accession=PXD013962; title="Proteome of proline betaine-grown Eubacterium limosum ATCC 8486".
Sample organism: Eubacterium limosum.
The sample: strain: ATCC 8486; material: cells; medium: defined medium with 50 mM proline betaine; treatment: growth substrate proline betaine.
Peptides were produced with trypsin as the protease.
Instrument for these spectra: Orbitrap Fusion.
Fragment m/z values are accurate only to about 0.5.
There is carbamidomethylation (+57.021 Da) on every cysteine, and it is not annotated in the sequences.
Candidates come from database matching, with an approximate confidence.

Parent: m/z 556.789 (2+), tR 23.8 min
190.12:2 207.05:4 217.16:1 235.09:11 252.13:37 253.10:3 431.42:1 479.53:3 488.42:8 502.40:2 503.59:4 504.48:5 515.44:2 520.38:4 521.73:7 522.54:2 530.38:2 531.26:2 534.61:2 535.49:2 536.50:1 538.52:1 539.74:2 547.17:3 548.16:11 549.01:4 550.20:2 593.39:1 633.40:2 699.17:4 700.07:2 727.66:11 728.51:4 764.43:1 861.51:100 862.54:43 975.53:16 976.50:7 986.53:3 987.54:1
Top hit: HNPMITLMR (prob. 0.99)
Modifications: none
Chemical formula: C47H81N15O12S2
Calculated monoisotopic mass: 1111.5631 Da
Intensity explained: 71%
Backbone bonds with an ion: 4 of 8
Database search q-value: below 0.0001
Neutral mass: 1111.563 Da
Assignments: y4 (520.38); y5 +I (633.40); y7 +PM (861.51); y8 +N (975.53); y8(2+) (488.42); b2 +HN (252.13); b2-NH3 (235.09); y7 13C (862.54); y8 13C (976.50)